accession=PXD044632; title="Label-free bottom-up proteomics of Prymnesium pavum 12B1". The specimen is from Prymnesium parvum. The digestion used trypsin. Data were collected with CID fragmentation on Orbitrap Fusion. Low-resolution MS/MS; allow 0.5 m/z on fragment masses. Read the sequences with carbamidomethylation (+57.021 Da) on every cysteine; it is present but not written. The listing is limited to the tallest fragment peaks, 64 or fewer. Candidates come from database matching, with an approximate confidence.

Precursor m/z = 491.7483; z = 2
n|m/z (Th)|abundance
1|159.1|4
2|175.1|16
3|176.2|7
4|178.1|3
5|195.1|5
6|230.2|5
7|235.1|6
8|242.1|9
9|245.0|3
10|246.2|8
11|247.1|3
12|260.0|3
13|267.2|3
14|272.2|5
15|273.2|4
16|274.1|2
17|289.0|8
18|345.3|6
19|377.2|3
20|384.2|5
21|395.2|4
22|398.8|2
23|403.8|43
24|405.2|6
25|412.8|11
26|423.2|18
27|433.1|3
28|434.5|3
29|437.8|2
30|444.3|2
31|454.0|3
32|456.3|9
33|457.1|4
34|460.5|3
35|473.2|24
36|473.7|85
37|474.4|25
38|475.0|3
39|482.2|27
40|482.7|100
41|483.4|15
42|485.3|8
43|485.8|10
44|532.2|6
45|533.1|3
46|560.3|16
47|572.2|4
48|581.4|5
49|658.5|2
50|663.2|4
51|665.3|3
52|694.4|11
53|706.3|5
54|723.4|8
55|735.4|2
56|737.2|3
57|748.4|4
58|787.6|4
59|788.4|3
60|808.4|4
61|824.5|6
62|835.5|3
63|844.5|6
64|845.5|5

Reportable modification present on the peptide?
The answer is no.

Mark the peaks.
mz,ion
175.1,y1+ +R
246.2,y2+ +A
345.3,y3+ +V
473.2,y4+ +Q
560.3,y5+ +S
723.4,y6+ +Y
824.5,y7+ +T
412.8,y7++
159.1,b2+ +AS
260.0,b3+ +T
423.2,b4+ +Y
808.4,b8+
706.3,y6-NH3+
403.8,y7-H2O++
242.1,b3-H2O+
405.2,b4-H2O+
395.2,a4+
456.3,y4-NH3+ or y8++
482.7,precursor-H2O++

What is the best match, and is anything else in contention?
ASTYSQVAR
Assignment confidence: secure, 99%
Next best: n/a

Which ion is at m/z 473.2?
The ion at m/z 473.2 is y4+, corresponding to the last 4 residues (QVAR), charge 1+.

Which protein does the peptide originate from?
Brix domain-containing protein (AB1Y20_020202, A0AB34JWQ9), residues 28 to 36.